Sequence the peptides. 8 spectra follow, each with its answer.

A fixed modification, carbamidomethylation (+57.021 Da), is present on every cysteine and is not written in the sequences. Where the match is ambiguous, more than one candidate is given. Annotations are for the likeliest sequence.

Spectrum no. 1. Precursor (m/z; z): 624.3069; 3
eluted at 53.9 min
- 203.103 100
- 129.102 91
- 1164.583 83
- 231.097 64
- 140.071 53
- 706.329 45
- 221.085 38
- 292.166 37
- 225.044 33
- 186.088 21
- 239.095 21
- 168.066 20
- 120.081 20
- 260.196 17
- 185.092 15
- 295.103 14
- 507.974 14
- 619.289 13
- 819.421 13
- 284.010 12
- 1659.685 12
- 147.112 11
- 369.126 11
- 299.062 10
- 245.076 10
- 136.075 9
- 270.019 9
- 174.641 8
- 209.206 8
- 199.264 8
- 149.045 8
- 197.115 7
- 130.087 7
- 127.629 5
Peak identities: 120.081 imm. F, 129.102 y1-18, 130.087 y1-17, 136.075 imm. Y, 147.112 y1, 186.088 internal-AN, 203.103 a2, 231.097 b2, 245.076 internal-DE, 260.196 y2, 292.166 internal-YK, 619.289 y5, 706.329 y6, 819.421 y7, 1164.583 y10
Top candidate: TEANYKPTFLSDDELK
Confidence: fairly high

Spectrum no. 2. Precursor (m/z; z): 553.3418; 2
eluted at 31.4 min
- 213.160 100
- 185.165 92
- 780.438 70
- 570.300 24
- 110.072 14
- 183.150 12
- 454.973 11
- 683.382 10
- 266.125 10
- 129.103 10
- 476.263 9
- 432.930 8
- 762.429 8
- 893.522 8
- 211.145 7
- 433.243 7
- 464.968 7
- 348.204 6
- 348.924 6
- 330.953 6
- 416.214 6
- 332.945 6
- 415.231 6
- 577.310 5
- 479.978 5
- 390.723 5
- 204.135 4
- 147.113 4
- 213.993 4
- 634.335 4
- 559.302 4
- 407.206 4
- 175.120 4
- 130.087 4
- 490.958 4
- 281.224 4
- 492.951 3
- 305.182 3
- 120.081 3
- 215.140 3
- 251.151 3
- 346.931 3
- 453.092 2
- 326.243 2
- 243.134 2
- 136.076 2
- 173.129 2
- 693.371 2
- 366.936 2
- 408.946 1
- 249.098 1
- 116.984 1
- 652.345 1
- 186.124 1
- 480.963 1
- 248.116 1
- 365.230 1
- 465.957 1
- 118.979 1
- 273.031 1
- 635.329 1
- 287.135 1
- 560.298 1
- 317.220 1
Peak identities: 110.072 imm. H, 129.103 y1-18, 130.087 y1-17, 147.113 y1, 183.150 internal-IP-28, 185.165 a2, 186.124 y2-18, 204.135 y2, 211.145 internal-IP, 213.160 b2, 251.151 internal-LH, 266.125 internal-HQ, 287.135 internal-QTG, 305.182 y3, 326.243 b3, 348.204 internal-PLH, 390.723 y7^2, 415.231 y4-18, 416.214 y4-17, 433.243 y4, 476.263 internal-PLHQ, 570.300 y5, 577.310 internal-PLHQT, 634.335 internal-PLHQTG, 683.382 y6, 762.429 y7-18, 780.438 y7, 893.522 y8
Top candidate: LVIPLHQTGK
Confidence: high

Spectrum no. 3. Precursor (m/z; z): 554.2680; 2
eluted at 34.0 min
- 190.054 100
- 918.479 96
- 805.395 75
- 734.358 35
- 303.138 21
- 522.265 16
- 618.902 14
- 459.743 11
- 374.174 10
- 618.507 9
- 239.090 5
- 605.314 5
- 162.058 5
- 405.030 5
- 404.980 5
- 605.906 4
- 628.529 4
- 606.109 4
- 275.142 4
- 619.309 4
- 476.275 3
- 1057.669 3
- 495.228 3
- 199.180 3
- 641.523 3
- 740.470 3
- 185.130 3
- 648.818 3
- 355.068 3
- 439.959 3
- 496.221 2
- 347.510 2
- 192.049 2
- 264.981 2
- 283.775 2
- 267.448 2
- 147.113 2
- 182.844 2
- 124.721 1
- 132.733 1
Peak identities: 147.113 y1, 162.058 a1, 185.130 internal-IA, 190.054 b1, 275.142 a2, 303.138 b2, 374.174 b3, 459.743 y8^2, 476.275 y4, 522.265 p-64^2, 605.314 y5, 734.358 y6, 805.395 y7, 918.479 y8
Top candidate: [Acetyl]-M[Oxidation]IAEEESLK
Confidence: high

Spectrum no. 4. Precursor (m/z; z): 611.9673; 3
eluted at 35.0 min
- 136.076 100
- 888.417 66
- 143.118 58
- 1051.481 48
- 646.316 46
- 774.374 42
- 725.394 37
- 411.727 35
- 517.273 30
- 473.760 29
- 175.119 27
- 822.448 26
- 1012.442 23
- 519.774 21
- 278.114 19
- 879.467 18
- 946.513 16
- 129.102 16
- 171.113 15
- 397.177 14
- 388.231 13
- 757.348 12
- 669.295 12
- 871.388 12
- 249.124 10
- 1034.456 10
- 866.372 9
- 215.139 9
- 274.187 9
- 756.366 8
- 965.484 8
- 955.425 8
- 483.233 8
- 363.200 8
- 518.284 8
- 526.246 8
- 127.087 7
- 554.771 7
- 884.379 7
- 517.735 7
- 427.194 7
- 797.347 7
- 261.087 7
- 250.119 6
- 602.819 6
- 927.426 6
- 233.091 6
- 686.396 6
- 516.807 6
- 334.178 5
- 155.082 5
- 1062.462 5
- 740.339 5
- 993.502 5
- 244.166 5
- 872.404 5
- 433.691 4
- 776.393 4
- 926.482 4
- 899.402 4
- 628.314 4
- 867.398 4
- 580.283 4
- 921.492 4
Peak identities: 136.076 imm. Y, 143.118 internal-GI-28, 171.113 internal-GI, 175.119 y1, 250.119 internal-YN-28, 274.187 y2, 278.114 internal-YN, 334.178 internal-GIY, 388.231 y3, 517.273 y4, 517.735 y8-17^2, 526.246 y8^2, 646.316 y5, 756.366 y6-18, 757.348 y6-17, 774.374 y6, 871.388 y7-17, 888.417 y7, 1034.456 y8-17, 1051.481 y8
Top candidate: [Carbamyl]-YLHRGIYNQEENVR
Confidence: fairly high

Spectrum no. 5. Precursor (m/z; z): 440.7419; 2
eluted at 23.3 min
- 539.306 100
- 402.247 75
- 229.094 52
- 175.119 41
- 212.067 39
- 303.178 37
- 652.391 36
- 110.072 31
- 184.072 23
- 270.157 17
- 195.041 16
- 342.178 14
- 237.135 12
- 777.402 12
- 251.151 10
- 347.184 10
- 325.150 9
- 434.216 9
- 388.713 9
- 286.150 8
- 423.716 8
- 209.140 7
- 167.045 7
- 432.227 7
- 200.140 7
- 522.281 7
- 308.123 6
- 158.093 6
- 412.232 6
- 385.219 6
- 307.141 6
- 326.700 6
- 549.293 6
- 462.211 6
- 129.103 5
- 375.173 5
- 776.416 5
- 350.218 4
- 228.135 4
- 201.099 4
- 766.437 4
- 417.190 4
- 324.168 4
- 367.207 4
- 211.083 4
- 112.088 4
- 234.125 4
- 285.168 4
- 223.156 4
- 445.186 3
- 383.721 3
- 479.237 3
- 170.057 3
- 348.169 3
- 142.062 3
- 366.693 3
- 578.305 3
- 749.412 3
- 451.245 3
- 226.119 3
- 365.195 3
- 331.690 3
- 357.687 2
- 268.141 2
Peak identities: 110.072 imm. H, 112.088 imm. R-17, 158.093 y1-17, 175.119 y1, 200.140 internal-NL-28, 201.099 a2, 209.140 internal-HV-28, 211.083 b2-18, 212.067 b2-17, 223.156 internal-LH-28, 228.135 internal-NL, 229.094 b2, 237.135 internal-HV, 251.151 internal-LH, 270.157 y4^2, 285.168 y2-18, 286.150 y2-17, 303.178 y2, 324.168 b3-18, 325.150 b3-17, 326.700 y5^2, 342.178 b3, 350.218 internal-LHV, 365.195 internal-NLH, 383.721 y6^2, 385.219 y3-17, 402.247 y3, 432.227 p-17^2, 451.245 a4, 462.211 b4-17, 479.237 b4, 522.281 y4-17, 539.306 y4, 578.305 b5, 652.391 y5, 749.412 y6-17, 766.437 y6
Top candidate: NNLHVQR
Confidence: high

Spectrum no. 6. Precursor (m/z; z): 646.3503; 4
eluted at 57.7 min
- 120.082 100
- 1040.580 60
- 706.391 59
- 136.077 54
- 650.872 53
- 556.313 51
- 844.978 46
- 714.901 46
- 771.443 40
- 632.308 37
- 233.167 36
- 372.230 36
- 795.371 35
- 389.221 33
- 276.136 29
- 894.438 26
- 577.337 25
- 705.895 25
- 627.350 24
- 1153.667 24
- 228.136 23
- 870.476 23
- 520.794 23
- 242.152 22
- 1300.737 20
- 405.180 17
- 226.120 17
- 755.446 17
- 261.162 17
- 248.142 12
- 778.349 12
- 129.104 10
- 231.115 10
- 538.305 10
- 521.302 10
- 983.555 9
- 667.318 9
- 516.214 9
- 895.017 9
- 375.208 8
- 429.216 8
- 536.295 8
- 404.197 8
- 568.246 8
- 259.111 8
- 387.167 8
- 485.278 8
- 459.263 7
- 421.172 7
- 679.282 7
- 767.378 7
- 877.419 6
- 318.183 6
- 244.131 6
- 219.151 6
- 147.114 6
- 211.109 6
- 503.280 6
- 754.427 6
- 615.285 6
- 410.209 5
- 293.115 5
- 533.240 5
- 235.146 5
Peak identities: 120.082 imm. F, 129.104 y1-18, 136.077 imm. Y, 147.114 y1, 211.109 b2-17, 226.120 internal-PQ, 228.136 b2, 233.167 internal-FL-28, 242.152 internal-LQ, 244.131 internal-DK, 248.142 internal-QF-28, 261.162 internal-FL, 276.136 internal-QF, 293.115 internal-EY, 318.183 internal-FLG, 372.230 y3, 375.208 b3, 387.167 internal-FQE-18, 389.221 internal-FLQ, 404.197 internal-QFQ, 405.180 internal-FQE, 410.209 internal-YVF, 421.172 internal-QEY, 459.263 y4, 520.794 y10^2, 533.240 internal-QFQE, 536.295 internal-FLQF, 538.305 y5-18, 556.313 y5, 568.246 internal-FQEY, 577.337 y11^2, 615.285 b5-17, 627.350 y6, 632.308 b5, 650.872 y12^2, 705.895 y13-18^2, 706.391 y13-17^2, 714.901 y13^2, 755.446 y7, 767.378 a6, 771.443 y14^2, 778.349 b6-17, 795.371 b6, 844.978 y15^2, 870.476 y8, 877.419 b7-17, 894.438 b7, 983.555 y9, 1040.580 y10, 1153.667 y11, 1300.737 y12
Top candidate: VQFQEYVFLQFLGLDKAPSPQK
Confidence: high

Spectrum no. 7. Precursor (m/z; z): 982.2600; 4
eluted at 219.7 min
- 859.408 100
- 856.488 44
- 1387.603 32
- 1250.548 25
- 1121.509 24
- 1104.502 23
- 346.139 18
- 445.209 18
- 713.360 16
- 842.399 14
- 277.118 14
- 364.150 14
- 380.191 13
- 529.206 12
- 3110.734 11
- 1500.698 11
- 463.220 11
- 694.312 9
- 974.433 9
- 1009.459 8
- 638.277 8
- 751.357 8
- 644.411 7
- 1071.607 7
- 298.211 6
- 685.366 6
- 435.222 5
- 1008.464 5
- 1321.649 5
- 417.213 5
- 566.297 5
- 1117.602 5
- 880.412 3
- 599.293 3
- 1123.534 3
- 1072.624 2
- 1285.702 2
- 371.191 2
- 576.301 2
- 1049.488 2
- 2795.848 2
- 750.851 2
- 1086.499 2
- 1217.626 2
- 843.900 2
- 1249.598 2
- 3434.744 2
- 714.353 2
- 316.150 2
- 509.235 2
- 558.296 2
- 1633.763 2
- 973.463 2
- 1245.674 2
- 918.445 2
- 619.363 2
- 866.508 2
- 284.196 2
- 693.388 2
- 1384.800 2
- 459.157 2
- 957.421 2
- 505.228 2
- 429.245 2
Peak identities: 277.118 internal-FE, 284.196 internal-AVL, 316.150 internal-ESV, 346.139 internal-FES-18, 364.150 internal-FES, 380.191 internal-IHE, 435.222 internal-LSFS, 463.220 internal-FESV, 529.206 internal-HEFD, 599.293 y4, 694.312 y10^2, 750.851 y11^2, 843.900 y13^2, 859.408 y6, 957.421 y7-17, 974.433 y7, 1121.509 y8, 1250.548 y9, 1387.603 y10, 1500.698 y11, 3434.744 y28-18
Top candidate: LSMAAVLSFSTRLFAVLRFESVIHEFDPYFNYR
Confidence: fairly high

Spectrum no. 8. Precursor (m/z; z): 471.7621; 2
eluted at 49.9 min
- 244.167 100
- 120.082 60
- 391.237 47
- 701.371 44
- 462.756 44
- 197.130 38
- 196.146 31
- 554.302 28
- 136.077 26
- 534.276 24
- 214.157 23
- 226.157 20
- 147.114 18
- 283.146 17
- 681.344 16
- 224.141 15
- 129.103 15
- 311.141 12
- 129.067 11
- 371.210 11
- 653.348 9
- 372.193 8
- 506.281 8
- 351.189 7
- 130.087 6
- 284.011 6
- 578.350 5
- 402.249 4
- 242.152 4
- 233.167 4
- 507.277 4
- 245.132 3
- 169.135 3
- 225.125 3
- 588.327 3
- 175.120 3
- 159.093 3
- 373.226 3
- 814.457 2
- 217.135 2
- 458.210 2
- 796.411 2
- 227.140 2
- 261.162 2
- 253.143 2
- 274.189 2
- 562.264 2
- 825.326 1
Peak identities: 120.082 imm. F, 129.103 y1-18, 130.087 y1-17, 136.077 imm. Y, 147.114 y1, 214.157 a2, 217.135 internal-FP-28, 224.141 b2-18, 225.125 b2-17, 226.157 y2-18, 227.140 y2-17, 233.167 internal-IF-28, 242.152 b2, 244.167 y2, 245.132 internal-FP, 261.162 internal-IF, 283.146 internal-FY-28, 311.141 internal-FY, 351.189 y5^2, 371.210 b3-18, 372.193 b3-17, 373.226 y3-18, 391.237 y3, 458.210 internal-FYF, 462.756 p-18^2, 534.276 b4-18, 554.302 y4, 681.344 b5-18, 701.371 y5, 796.411 b6, 814.457 y6
Top candidate: QIFYFPK
Confidence: high

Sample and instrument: Sample origin: Homo sapiens. The method of fragmentation was HCD.